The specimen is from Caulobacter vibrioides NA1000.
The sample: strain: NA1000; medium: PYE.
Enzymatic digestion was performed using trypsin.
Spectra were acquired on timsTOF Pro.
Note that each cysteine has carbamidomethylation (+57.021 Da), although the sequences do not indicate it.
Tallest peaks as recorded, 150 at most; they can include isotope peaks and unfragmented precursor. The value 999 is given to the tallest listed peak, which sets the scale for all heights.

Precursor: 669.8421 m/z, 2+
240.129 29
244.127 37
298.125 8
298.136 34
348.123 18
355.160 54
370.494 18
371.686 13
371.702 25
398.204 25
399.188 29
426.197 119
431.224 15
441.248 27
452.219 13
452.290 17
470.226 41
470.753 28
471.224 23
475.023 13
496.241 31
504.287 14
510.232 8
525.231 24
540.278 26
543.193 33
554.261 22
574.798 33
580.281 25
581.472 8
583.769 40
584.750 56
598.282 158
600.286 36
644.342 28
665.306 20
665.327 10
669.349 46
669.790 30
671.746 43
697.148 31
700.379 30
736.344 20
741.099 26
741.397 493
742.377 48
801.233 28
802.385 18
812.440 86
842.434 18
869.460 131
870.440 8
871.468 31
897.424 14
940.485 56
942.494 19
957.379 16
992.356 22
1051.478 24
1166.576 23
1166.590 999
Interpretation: TAPEAGAPAAAAGGAR
P(correct): 0.90
Runners-up: none in contention
Modifications: none
Chemical formula: C55H91N19O20
Calculated mass: 1337.6688 Da
Bonds covered: 6 of 15
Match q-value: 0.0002
Protein match: Small ribosomal subunit protein bS18 (rpsR, B8GVN5)
Taxon: Caulobacter vibrioides
Peptide ends: one end was not made by the enzyme
Peaks accounted for: int. PEAG = 355.160; y10-NH3²⁺ = 398.204; b4 = 399.188; int. PEAGA = 426.197; b5-H2O = 452.219; b5 = 470.226; y12²⁺ = 470.753; y14-H2O²⁺ = 574.798; b7-H2O = 580.281; b7 = 598.282; y8 = 644.342; y9 = 741.397; y10 = 812.440; y11 = 869.460; y12 = 940.485; y14 = 1166.590